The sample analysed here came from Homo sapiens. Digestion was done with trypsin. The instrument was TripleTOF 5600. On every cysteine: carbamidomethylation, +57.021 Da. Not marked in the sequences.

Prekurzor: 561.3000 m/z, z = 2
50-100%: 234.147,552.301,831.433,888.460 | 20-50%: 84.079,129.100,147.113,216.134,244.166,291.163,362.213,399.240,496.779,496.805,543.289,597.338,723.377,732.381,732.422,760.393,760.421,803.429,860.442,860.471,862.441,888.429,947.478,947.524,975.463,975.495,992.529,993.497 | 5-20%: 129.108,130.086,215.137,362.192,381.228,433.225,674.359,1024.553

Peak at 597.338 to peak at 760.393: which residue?
It works out to 163.055, which fits tyrosine (Y) (residue mass 163.063).

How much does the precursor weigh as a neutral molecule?
Take the m/z, subtract 1.00728, multiply what remains by 2, and you get 1120.585 Da.

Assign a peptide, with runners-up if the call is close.
EIRPTYAGSK
Confidence in the match: 99%

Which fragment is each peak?
130.086 -> y1-NH3, 147.113 -> y1, 215.137 -> a2, 216.134 -> y2-H2O, 234.147 -> y2, 291.163 -> y3, 362.192 -> y7++, 381.228 -> b3-H2O, 399.240 -> b3, 496.779 -> y9++, 552.301 -> parent-H2O++, 597.338 -> b5, 723.377 -> y7, 760.393 -> b6, 831.433 -> b7, 860.471 -> a8, 862.441 -> y8-NH3, 888.460 -> b8, 975.495 -> b9

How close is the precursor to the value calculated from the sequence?
Calculated m/z 561.3011 implies an error of -2.0 ppm.

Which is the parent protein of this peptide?
Cyclin-dependent kinase 2-associated protein 1 (CDK2AP1, O14519), residues 76 to 85; it is shared, with other genes numbering 1.

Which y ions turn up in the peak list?
y1, y2, y3, y7 and y9.